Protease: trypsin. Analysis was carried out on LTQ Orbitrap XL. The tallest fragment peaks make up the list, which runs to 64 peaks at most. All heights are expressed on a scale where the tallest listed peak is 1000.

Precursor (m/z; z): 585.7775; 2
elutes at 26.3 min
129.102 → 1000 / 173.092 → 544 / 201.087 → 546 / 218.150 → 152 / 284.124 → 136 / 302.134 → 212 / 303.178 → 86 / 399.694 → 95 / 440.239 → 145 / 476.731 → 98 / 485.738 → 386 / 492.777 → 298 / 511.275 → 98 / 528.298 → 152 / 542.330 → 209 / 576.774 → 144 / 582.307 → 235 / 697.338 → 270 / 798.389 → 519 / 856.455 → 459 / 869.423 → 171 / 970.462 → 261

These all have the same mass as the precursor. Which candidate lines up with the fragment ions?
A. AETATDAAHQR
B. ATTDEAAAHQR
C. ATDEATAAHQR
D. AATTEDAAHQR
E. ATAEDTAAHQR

Pick A, AETATDAAHQR. Match counts for b and y ions: 12 for A, 5 for B, 5 for C, 5 for D and 7 for E.

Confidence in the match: 0.99
Labelled peaks: 201.087 is b2, 173.092 is a2, 798.389 is y7, 485.738 is y9^2, 697.338 is y6, 970.462 is y9, 582.307 is y5, 302.134 is b3, 869.423 is y8, 440.239 is y3, 576.774 is parent-H2O^2, 284.124 is b3-H2O, 476.731 is y9-H2O^2, 511.275 is y4, 399.694 is y7^2, 303.178 is y2